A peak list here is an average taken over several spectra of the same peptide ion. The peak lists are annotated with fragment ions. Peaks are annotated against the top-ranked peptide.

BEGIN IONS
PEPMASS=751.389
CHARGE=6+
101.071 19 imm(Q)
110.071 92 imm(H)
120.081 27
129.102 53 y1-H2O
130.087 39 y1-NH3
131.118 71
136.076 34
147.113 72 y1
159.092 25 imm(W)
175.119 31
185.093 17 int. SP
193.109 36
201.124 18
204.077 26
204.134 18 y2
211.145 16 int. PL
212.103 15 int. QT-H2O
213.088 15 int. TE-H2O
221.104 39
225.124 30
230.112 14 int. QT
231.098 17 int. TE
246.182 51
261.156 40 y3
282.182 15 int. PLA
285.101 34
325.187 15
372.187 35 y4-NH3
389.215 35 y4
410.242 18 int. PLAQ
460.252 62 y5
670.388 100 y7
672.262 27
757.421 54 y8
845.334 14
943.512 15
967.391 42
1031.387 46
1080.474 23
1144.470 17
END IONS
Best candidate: PVIN(+0.98)QIELHPLM(+15.99)QQRQLHAWN(+0.98)ATHKIQTESWSPLAQGGK
Confidence: possible, 60%
Other candidates: something unlisted (possible, 40%)

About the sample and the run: Species: Escherichia coli. How were the ions fragmented? By HCD.